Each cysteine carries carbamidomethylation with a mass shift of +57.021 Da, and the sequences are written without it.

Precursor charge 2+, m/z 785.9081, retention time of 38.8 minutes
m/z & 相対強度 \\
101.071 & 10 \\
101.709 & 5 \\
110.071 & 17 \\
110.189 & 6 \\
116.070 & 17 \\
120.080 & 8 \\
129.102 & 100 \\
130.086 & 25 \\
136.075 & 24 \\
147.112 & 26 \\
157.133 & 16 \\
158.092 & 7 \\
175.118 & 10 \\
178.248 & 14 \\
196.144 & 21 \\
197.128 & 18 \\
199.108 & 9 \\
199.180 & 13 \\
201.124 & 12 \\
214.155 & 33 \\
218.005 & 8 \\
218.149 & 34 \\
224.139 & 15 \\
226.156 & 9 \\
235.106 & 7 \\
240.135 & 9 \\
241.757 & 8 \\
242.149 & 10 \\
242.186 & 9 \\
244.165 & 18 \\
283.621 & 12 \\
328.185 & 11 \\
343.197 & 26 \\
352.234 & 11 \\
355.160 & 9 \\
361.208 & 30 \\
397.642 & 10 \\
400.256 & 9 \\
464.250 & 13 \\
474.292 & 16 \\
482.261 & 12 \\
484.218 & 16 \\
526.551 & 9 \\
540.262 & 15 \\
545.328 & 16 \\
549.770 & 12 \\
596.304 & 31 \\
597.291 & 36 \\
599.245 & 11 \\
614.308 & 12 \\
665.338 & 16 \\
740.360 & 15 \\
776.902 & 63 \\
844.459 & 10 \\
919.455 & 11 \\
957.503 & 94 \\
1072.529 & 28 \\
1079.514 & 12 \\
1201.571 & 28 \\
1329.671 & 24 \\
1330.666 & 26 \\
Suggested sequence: QLKEDPWEAIE[+14.0157]AK
Certainty: 0.90
PTMs: methylation on E11; Formula: C71H111N17O23; Precursor mass error: -1.4 ppm; Matched intensity: 70%; Cleavages seen: 9 of 12; Residues the ladder does not order: Q1-L2, P6-E8
Peak identities: 101.071 a1; 129.102 y1-H2O; 130.086 y1-NH3; 147.112 y1; 201.124 y2-NH3; 214.155 a2; 218.149 y2; 224.139 b2-H2O; 242.149 b2; 242.186 internal LK; 328.185 internal AIE[+14.0157]; 343.197 y3-H2O; 352.234 b3-H2O; 361.208 y3; 474.292 y4; 482.261 b4-NH3; 484.218 internal PWEA; 540.262 b9-H2O 2+; 545.328 y5; 596.304 b5-H2O; 597.291 b5-NH3; 614.308 b5; 665.338 y11 2+; 740.360 internal PWEAIE[+14.0157]; 776.902 parent-H2O 2+; 957.503 y8; 1072.529 y9; 1079.514 b9-H2O; 1201.571 y10; 1329.671 y11; 1330.666 y11 M+1

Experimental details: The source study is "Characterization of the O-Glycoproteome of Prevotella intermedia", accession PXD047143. The sample derives from Prevotella intermedia ATCC 25611 = DSM 20706. Sample conditions: strain: ATCC 25611. Peptides were produced with trypsin as the protease. The instrument used was Orbitrap Fusion Lumos.